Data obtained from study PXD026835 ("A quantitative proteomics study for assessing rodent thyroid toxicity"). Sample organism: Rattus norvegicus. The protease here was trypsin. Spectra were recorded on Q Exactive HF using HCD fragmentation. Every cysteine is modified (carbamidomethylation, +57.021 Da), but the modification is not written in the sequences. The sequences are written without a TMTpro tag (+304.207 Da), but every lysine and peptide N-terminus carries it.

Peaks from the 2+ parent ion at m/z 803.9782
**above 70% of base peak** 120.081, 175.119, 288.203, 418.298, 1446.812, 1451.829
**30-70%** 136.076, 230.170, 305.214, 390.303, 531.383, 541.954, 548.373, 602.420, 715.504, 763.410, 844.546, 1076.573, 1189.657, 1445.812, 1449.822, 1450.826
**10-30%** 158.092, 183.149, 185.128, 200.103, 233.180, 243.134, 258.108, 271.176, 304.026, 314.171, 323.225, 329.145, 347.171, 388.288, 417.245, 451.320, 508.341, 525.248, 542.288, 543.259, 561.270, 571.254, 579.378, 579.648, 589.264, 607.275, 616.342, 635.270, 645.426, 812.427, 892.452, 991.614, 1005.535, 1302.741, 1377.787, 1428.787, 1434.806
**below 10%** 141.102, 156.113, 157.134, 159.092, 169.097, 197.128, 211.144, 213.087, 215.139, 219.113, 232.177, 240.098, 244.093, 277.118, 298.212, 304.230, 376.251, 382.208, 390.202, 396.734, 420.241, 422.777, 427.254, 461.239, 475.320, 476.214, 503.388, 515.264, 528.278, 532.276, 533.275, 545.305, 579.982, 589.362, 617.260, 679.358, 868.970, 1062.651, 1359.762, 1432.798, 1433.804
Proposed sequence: LLALEFAQELR, firm, 99%
Modified residues: only the fixed ones; Elemental formula: C68[13C]7H124N16[15N]2O20; Precursor error: +0.2 ppm; Cleavages seen: 10 of 10; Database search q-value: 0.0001; Neutral mass: 1605.942 Da
Peak identities: 175.119 y1, 288.203 y2, 417.245 y3, 545.305 y4, 616.342 y5, 763.410 y6, 382.208 y6++, 892.452 y7, 1005.535 y8, 1076.573 y9, 1189.657 y10, 418.298 b1, 531.383 b2, 602.420 b3, 715.504 b4, 844.546 b5, 991.614 b6, 1062.651 b7, 158.092 y1-NH3, 271.176 y2-NH3, 528.278 y4-NH3, 390.303 a1, 503.388 a2, 157.134 internal-LA-CO, 185.128 internal-LA, 200.103 internal-AQ, 215.139 internal-LE-CO, 219.113 internal-FA, 240.098 internal-QE-H2O, 243.134 internal-LE, 258.108 internal-QE, 277.118 internal-EF, 298.212 internal-LAL, 314.171 internal-ALE, 329.145 internal-AQE, 347.171 internal-FAQ, 390.202 internal-LEF, 427.254 internal-LALE, 461.239 internal-ALEF, 476.214 internal-EFAQ, 120.081 immonium F, 305.214 intact tag